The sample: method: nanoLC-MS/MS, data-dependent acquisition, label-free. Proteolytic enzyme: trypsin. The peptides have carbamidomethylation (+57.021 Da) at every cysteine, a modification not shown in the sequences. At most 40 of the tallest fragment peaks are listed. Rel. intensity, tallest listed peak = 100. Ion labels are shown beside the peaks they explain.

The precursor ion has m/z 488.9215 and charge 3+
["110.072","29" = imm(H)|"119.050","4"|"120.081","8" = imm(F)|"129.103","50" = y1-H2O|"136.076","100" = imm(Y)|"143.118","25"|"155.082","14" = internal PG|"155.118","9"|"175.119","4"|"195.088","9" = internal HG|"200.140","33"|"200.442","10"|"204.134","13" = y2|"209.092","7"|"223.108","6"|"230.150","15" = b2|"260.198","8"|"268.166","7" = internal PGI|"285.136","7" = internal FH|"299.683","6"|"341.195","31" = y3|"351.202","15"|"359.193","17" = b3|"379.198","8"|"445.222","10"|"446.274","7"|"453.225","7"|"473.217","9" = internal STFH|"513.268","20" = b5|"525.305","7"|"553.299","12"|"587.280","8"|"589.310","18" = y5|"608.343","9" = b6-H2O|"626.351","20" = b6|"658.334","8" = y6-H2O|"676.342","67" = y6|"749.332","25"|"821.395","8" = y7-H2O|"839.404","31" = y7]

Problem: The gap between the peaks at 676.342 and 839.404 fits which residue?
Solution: The residue mass of tyrosine (Y) is 163.063, which matches the gap of 163.062.

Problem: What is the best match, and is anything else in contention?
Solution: TKEPGIYSTFHGK
Match probability: 99%

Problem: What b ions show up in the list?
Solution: b2, b3, b5 and b6.

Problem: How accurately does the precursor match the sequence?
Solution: From the calculated m/z, 488.9209, an error of +1.2 ppm follows.

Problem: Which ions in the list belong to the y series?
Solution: y2, y3, y5, y6 and y7.

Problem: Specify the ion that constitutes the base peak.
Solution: The ion imm(Y) gives the peak at m/z 136.076; it corresponds to the immonium ion of tyrosine.